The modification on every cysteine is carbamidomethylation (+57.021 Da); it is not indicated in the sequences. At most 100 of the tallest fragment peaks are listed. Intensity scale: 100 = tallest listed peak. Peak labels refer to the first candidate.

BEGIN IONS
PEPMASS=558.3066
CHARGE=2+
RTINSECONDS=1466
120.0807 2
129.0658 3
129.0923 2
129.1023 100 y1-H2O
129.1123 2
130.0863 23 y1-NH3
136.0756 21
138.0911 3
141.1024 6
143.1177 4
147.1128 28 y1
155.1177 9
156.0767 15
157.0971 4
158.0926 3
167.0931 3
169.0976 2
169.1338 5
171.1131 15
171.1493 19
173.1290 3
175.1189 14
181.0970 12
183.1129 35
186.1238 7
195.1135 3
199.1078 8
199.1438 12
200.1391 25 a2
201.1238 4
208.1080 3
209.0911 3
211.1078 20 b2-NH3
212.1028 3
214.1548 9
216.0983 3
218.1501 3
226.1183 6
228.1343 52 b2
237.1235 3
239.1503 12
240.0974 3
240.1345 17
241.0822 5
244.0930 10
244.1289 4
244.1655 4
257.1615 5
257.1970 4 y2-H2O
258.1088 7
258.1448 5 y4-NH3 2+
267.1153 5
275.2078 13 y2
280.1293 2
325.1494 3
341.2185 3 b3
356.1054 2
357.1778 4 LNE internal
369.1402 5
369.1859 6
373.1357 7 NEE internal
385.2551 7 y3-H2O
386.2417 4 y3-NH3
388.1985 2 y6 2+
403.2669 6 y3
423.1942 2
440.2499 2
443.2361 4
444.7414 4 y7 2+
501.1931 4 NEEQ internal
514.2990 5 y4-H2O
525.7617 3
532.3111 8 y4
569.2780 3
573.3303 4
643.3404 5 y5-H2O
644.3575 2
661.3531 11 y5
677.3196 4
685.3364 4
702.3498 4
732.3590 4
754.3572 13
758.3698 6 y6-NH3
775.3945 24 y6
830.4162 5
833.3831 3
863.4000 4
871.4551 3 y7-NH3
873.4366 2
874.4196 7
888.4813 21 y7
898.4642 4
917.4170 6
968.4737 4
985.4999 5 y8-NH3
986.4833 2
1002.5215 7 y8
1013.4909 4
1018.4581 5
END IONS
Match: LNLNEEQKK
Posterior probability: 99%
Other possibilities: none found
Calculated mass: 1114.5982 Da; Share of listed intensity explained: 48%; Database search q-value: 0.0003; Species: Treponema denticola

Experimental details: The biological source of the sample is Treponema denticola ATCC 35405. Sample details: strain: ATCC 35405. Digestion was done with trypsin. MS instrument: Q Exactive | fragmentation: HCD.